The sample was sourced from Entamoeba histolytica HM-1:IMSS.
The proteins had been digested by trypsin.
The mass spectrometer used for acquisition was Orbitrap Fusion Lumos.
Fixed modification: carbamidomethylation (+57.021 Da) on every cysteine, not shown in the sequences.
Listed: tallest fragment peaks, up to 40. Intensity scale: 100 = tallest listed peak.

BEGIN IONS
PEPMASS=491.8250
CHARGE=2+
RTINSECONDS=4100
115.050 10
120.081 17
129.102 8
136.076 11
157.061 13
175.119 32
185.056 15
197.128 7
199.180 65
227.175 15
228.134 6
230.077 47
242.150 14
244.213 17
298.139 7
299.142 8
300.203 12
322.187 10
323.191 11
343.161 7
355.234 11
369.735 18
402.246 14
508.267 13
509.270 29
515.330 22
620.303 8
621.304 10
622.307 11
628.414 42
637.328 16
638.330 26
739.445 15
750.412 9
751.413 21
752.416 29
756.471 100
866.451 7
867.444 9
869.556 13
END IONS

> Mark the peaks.
y1 175.119
a2 199.180
b2 227.175
int(IN) 228.134
int(IQ) 242.150
b3 355.234
y3 402.246
y4 515.330
y5 628.414
y6-NH3 739.445
y6 756.471
y7 869.556

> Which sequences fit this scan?
IIQLINLR - 0.99

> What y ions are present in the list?
y1, y3, y4, y5, y6 and y7.

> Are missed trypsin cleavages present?
No site was missed.

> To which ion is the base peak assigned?
The annotation at m/z 756.471 is y6, which stands for the last 6 residues (QLINLR), charge 1+.

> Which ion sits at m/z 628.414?
The peak at m/z 628.414 is the ion y5, which here means the last 5 residues (LINLR), charge 1+.